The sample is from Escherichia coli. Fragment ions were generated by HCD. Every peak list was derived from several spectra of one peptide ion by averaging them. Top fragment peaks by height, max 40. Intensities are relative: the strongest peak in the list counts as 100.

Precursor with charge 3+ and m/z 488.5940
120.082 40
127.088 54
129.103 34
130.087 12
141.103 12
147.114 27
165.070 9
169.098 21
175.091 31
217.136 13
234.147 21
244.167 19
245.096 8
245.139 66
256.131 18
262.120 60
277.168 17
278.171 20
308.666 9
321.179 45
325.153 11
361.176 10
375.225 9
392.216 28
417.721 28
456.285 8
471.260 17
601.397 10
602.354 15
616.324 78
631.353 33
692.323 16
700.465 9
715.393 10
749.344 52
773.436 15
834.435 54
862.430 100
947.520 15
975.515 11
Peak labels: Imm-F at 120.082; y1-H2O at 129.103; y1-NH3 at 130.087; internal PA-CO at 141.103; y1 at 147.114; internal PA at 169.098; a2 at 175.091; y2 at 234.147; y5++ at 245.139; internal PAS at 256.131; y3 at 321.179; y4 at 392.216; y5-H2O at 471.260; y6 at 602.354; y12++ at 631.353; b6 at 692.323; b7 at 749.344; a8 at 834.435; b8 at 862.430; a9 at 947.520; b9 at 975.515
Possible peptides: {"AMFRADGLLPASSK": "99%"}
Modified residues: none; Calculated mass: 1462.7602 Da; Share of listed intensity explained: 63%; Bond coverage: 9 of 13; Source protein: Glutamate-pyruvate aminotransferase AlaC (alaC, P77434); Species: Escherichia coli; Order taken from the database: A1-M2, F3-D6